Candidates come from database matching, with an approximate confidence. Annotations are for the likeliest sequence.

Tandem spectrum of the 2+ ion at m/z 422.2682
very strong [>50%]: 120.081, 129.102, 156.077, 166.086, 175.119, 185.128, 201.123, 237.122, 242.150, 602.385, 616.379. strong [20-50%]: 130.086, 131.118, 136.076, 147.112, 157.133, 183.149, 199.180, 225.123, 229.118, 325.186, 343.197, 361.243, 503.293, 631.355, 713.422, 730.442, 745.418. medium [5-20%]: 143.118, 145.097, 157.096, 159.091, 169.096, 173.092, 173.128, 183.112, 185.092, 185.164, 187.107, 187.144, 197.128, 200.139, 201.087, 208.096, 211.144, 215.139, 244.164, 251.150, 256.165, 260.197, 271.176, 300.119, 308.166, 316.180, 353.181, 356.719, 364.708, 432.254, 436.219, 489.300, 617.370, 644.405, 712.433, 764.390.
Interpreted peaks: y1 at 147.112 | y2 at 260.197 | y3 at 361.243 | y4 at 489.300 | y5 at 602.385 | y6 at 730.442 | b2 at 242.150 | y1-H2O at 129.102 | y1-NH3 at 130.086 | y6-H2O at 712.433 | y6-NH3 at 713.422 | y6-H2O++ at 356.719 | b2-NH3 at 225.123 | internal LQT-H2O at 325.186 | internal LQT at 343.197
Peptide: IQLQTLK, 99%
Elemental formula: C38H70N10O11; Theoretical neutral mass: 842.5226 Da; Intensity explained: 27%; Backbone bonds with an ion: 6 of 6; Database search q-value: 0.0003; Measured neutral mass: 842.522 Da; Specificity: one end was not made by the enzyme; Stretches of unproven order: none

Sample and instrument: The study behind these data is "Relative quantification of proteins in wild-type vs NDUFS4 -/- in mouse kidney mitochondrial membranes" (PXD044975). organism=Mus musculus. Experimental condition: material: kidney mitochondrial membranes; genotype: Ndufs4 knockout (-/-); health: Leigh syndrome model; time: age 4-5 weeks. Digestion enzyme: trypsin. Spectra were acquired by HCD fragmentation; the instrument was Q Exactive HF.